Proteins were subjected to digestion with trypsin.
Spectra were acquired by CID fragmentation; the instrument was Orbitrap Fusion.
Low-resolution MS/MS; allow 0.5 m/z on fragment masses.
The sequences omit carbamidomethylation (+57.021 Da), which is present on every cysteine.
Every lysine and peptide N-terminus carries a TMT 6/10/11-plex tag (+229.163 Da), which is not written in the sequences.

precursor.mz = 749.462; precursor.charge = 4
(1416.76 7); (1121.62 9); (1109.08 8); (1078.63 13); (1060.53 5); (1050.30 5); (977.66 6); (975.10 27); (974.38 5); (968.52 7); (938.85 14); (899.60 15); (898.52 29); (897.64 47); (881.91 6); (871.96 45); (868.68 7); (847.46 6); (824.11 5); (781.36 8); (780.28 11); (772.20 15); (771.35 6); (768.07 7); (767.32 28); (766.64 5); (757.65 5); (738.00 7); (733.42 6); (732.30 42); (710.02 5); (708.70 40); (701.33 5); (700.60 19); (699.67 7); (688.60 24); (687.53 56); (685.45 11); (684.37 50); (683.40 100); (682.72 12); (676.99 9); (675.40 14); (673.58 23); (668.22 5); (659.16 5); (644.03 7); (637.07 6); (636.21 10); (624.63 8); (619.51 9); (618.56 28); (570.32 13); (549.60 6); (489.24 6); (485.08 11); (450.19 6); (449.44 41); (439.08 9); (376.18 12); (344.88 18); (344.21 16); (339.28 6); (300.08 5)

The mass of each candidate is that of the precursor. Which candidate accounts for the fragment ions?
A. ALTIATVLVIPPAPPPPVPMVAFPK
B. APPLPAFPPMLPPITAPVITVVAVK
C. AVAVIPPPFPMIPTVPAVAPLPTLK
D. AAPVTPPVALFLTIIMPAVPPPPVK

C, namely AVAVIPPPFPMIPTVPAVAPLPTLK. Matches among the b and y ions: 3 for A, 1 for B, 16 for C and 3 for D.

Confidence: high
Fragment annotation: {"y4++": 344.21, "y1": 376.18, "y6++": 449.44, "y7++": 485.08, "y2": 489.24, "b4": 570.32, "y10++": 618.56, "y11++": 668.22, "b11++": 675.40, "b5": 683.40, "b5 13C": 684.37, "y4": 687.53, "y4 13C": 688.60, "b12++": 732.30, "y13++": 767.32, "b13++ or b6": 780.28, "y6": 897.64, "y6 13C": 898.52, "y7": 968.52, "b9": 1121.62}